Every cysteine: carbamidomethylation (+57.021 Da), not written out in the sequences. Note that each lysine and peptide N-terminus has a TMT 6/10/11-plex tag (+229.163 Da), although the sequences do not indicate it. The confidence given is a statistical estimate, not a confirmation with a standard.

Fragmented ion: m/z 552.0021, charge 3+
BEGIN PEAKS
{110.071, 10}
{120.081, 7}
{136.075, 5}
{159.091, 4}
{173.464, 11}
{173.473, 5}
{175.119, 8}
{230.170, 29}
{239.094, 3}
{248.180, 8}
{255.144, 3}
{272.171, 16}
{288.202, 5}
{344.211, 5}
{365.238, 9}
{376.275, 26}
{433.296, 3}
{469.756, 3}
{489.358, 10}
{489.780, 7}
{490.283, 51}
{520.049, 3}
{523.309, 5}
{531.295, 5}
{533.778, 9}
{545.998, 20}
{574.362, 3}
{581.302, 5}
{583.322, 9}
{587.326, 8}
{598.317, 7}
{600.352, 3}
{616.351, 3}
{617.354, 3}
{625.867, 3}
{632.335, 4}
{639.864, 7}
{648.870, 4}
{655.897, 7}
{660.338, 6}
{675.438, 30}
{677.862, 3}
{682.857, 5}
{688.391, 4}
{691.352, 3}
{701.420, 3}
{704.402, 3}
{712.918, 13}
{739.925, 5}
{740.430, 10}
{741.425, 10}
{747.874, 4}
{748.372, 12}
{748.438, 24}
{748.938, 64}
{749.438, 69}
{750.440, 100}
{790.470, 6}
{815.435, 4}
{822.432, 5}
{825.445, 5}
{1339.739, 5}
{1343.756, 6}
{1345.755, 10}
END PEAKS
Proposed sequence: NYKDWIK (confident, 99%)
Mass error: -0.8 ppm
Matched intensity: 29%
Bonds covered: 6 of 6
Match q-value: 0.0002
Measured neutral mass: 1652.984 Da
Matched peaks: 376.275: y(1); 489.358: y(2); 675.438: y(3); 790.470: y(4); 574.362: y(5)²⁺; 655.897: y(6)²⁺; 344.211: b(1); 490.283: b(4)²⁺; 583.322: b(5)²⁺; 639.864: b(6)²⁺; 545.998: p-H2O³⁺; 822.432: int YKDW; 136.075: Y immonium; 159.091: W immonium; 230.170: intact tag

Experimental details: The analysed material came from Thermochaetoides thermophila. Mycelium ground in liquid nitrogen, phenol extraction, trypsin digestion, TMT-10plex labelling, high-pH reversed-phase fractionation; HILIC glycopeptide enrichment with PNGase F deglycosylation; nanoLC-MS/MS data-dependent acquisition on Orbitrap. Recorded for this sample: strain: CGMCC 3.17990; material: mycelium; medium: CCM medium; time: 3 days growth; temperature: 30, 50 and 55 °C mixed in one TMT set; fraction: 3. Proteins were subjected to digestion with trypsin. Data were collected with HCD fragmentation on Q Exactive Plus.